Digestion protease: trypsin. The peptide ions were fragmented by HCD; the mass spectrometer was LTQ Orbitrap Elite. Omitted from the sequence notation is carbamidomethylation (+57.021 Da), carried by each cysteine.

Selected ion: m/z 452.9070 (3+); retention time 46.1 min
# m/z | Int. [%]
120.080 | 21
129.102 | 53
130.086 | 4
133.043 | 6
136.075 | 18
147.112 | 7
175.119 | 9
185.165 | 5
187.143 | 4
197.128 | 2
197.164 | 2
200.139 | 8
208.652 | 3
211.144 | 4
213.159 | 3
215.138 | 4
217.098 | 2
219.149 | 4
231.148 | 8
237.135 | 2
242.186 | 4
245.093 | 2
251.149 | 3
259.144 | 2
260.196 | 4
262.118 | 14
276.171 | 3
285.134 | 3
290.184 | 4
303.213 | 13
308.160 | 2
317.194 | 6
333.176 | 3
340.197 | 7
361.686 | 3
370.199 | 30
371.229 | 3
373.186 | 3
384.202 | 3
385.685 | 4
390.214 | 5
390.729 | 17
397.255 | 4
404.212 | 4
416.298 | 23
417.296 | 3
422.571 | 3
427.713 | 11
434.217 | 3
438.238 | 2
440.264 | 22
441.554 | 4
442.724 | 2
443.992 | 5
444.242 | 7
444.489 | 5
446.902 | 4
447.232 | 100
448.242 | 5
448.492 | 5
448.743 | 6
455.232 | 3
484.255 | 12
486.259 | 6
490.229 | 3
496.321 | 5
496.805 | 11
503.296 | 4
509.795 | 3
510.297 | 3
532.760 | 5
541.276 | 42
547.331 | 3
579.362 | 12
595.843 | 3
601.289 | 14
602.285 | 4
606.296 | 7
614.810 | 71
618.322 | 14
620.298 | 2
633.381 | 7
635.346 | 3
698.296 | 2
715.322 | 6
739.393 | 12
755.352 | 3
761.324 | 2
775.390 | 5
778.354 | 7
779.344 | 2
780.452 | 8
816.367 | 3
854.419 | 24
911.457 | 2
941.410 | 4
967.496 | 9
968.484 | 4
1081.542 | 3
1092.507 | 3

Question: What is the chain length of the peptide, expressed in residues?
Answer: It has 10 residues.

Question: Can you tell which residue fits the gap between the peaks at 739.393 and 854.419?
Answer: gap=115.026; residue=aspartate (D); residue mass=115.027

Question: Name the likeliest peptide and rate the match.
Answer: KFNIDCYLKR (0.99)

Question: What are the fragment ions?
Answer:
ion	m/z
imm(F)	120.080
imm(C(cam))	133.043
imm(Y)	136.075
y1	175.119
y3-NH3 2+	200.139
y3 2+	208.652
internal LK	242.186
b2-NH3	259.144
internal FN	262.118
b2	276.171
y4 2+	290.184
y2	303.213
y5-NH3 2+	361.686
y5 2+	370.199
b3-NH3	373.186
b3	390.214
y3	416.298
y6 2+	427.713
precursor-H2O 3+	446.902
precursor-NH3 3+	447.232
y7 2+	484.255
internal FNID	490.229
b4	503.296
y8-NH3 2+	532.760
y8 2+	541.276
y4	579.362
y9-NH3 2+	606.296
y9 2+	614.810
b5	618.322
y5	739.393
b6-NH3	761.324
b6	778.354
y6	854.419
b7	941.410
y7	967.496
y8	1081.542

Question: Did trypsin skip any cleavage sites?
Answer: 2, C-terminal to K1 and K9.

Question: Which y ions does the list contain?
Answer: y1, y2, y3, y4, y5, y6, y7, y8 and y9.

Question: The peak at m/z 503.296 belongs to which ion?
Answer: m/z 503.296 is labelled b4, which refers to the first 4 residues (KFNI), charge 1+.